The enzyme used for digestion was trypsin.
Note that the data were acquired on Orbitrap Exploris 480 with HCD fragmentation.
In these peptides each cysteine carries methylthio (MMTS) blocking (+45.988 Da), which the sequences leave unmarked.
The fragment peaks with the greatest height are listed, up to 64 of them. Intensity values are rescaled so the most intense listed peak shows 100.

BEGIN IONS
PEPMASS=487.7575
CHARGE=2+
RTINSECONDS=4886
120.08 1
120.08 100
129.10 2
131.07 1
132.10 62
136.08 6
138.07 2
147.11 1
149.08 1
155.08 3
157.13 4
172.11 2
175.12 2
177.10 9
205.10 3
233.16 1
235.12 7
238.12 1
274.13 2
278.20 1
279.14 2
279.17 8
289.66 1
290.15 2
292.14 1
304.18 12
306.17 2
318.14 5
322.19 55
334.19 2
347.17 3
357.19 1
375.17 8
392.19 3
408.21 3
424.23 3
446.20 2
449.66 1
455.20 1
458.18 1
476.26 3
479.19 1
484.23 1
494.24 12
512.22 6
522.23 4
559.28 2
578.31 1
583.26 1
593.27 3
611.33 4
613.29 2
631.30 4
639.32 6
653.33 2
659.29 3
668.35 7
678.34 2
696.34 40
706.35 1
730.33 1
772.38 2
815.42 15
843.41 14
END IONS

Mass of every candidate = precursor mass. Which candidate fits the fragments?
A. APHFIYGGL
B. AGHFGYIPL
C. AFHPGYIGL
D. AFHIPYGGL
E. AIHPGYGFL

E fits best.

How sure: 98%
Fragment ions: y1 at 132.10, y2 at 279.17, y6 at 653.33, b3 at 322.19, b5 at 476.26, b6 at 639.32, b7 at 696.34, b8 at 843.41, b3-H2O at 304.18, b7-H2O at 678.34, a2 at 157.13, a6 at 611.33, a7 at 668.35, a8 at 815.42, int PG at 155.08, int GF-CO at 177.10, int GF at 205.10, int HP at 235.12, int HPG at 292.14, int PGY at 318.14, int PGYG at 375.17, int HPGY at 455.20, int PGYGF at 522.23, immonium F at 120.08, immonium Y at 136.08